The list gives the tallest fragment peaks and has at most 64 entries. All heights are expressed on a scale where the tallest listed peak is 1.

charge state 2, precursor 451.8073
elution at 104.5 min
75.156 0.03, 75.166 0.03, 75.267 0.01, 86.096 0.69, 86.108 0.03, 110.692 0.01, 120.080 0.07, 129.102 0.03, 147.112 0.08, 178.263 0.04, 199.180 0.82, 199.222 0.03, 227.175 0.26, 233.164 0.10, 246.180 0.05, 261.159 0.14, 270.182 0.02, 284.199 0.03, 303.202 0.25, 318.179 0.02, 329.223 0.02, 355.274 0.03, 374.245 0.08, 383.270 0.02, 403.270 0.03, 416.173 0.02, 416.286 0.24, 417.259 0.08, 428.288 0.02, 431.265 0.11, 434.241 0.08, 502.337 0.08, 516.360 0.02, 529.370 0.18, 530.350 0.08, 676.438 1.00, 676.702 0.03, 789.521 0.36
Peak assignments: 147.11 = y1, 246.18 = y2, 303.20 = y3, 416.29 = y4, 529.37 = y5, 676.44 = y6, 789.52 = y7, 227.18 = b2, 374.25 = b3, 129.10 = y1-H2O, 199.18 = a2, 233.16 = LF-CO internal, 261.16 = LF internal, 270.18 = LGV internal, 284.20 = LLG internal, 431.27 = FLLG internal, 86.10 = Imm-L/I, 120.08 = Imm-F
Match: ILFLLGVK
Certainty: 99%
Chemical formula: C46H79N9O9 | Precursor error: -0.0 ppm | Bond coverage: 7 of 7 | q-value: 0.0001 | Order not shown by the fragments: none

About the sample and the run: Sample conditions: organism: Saccharomyces cerevisiae. Peptides were generated by digestion with trypsin. Fragmented by HCD.